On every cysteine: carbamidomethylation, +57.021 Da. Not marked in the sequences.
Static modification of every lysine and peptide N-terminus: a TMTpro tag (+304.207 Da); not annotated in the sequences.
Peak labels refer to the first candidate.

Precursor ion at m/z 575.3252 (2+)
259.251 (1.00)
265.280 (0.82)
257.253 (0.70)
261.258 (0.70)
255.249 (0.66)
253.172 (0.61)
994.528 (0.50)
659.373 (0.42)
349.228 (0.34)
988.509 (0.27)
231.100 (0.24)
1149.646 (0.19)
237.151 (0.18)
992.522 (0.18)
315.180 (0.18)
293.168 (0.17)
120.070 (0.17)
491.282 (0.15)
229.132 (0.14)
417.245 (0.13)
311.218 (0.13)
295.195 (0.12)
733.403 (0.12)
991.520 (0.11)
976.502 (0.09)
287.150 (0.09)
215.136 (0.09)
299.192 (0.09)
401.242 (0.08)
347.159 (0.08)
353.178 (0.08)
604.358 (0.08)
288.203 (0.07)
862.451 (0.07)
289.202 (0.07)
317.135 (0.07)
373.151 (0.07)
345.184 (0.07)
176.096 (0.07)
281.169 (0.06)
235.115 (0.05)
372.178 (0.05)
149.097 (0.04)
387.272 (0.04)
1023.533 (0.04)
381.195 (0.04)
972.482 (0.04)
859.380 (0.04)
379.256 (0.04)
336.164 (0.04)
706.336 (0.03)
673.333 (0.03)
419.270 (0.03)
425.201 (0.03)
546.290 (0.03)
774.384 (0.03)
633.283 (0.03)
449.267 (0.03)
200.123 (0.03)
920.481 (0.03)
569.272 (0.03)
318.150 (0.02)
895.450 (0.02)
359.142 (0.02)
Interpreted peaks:
- y5, 659.373
- prec, 1149.646
- b2, 491.282
- y3, 417.245
- b4, 733.403
- b3, 604.358
- y2, 288.203
- b5, 862.451
- y4, 546.290
- y6, 774.384
Rank 1: ADIEEIR - very likely, 90%
Formula: C43[13C]7H85N11[15N]2O17
Calculated monoisotopic mass: 1148.6362 Da
Matched intensity: 13%
Neutral mass: 1148.636 Da
Order taken from the database: I6-R7

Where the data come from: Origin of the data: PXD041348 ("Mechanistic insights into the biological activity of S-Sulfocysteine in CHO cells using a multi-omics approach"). This sample is of Cricetulus griseus origin. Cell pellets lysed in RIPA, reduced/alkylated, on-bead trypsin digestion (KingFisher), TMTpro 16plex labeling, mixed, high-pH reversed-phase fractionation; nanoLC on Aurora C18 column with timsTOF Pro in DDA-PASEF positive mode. Experimental condition: run type: fraction series; strain: CHO-K1 GS; material: cells; extract: tryptic peptides, high pH reversed-phase fraction; fraction: fraction 1. The protein sample was treated with trypsin for digestion. Recorded on timsTOF Pro.